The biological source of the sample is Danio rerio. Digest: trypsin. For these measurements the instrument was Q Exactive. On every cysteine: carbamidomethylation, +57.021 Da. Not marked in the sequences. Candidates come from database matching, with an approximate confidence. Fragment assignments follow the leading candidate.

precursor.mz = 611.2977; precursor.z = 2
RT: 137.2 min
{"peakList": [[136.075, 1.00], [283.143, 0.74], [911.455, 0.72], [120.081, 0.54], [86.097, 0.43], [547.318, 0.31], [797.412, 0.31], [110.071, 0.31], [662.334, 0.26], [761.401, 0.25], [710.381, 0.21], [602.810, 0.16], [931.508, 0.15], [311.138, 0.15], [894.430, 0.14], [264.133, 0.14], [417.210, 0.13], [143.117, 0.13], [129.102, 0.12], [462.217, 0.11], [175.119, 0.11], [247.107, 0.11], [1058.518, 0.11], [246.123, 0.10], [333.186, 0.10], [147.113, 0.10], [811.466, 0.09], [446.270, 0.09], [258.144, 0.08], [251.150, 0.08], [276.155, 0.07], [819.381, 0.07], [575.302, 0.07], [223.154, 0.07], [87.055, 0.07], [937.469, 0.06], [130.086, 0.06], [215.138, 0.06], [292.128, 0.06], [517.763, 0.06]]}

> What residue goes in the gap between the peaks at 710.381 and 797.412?
With a residue mass of 87.032, serine (S) matches the gap of 87.031.

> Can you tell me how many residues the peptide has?
Its length is 10 residues.

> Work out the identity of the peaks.
y1 (175.119); y3 (333.186); y4 (446.270); y5 (547.318); y6 (710.381); y7 (797.412); y8 (911.455); y9 (1058.518); b2 (311.138); y8-NH3 (894.430); a2 (283.143); internal TI (215.138); immonium L/I (86.097); immonium N (87.055); immonium F (120.081); immonium Y (136.075)

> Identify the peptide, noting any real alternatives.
{"YFNSYTITGR": "confident"}
Apparently also in the isolation window: QYGIVSIGEEK, charge 2, m/z 611.82; its peaks: y1 (147.113); y2 (276.155); b2 (292.128); y4 (462.217); y5 (575.302); y6 (662.334); y7 (761.401); y9 (931.508)